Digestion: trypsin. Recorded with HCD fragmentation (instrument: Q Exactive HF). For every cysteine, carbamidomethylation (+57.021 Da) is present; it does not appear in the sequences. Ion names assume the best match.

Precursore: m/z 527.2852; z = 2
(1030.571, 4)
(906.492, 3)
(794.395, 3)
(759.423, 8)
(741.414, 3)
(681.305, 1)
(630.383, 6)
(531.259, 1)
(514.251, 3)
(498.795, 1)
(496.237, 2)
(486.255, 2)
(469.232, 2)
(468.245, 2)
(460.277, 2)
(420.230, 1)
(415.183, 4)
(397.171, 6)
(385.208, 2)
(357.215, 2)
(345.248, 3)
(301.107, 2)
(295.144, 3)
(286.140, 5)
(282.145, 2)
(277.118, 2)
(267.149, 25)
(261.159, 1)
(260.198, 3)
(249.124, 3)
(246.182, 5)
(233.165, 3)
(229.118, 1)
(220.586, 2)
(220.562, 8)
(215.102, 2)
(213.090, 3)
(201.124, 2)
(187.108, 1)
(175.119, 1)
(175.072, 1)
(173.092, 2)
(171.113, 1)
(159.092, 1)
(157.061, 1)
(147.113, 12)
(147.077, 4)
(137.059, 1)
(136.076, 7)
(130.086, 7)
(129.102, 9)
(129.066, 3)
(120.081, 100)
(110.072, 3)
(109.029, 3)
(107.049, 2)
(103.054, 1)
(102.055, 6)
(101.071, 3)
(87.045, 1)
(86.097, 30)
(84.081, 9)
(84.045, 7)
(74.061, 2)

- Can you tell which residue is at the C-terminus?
  K = lysine.

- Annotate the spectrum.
  147.113 (y1+), 246.182 (y2+), 345.248 (y3+), 460.277 (y4+), 630.383 (y6+), 759.423 (y7+), 906.492 (y8+), 295.144 (b2+), 129.102 (y1-H2O+), 130.086 (y1-NH3+), 741.414 (y7-H2O+), 267.149 (a2+), 171.113 (internal GL), 187.108 (internal DV-CO), 201.124 (internal LD-CO), 215.102 (internal DV), 229.118 (internal LD), 249.124 (internal FE-CO), 277.118 (internal FE), 286.140 (internal GLD), 385.208 (internal GLDV), 415.183 (internal EGLD), 84.045 (E-H2O immonium), 84.081 (K-NH3 immonium), 86.097 (L/I immonium), 102.055 (E immonium), 120.081 (F immonium)

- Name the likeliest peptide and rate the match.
  FFEGLDVVK (0.99)

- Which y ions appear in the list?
  y1, y2, y3, y4, y6, y7 and y8.

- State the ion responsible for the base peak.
  The identity of the m/z 120.081 peak is F immonium: the immonium ion of phenylalanine.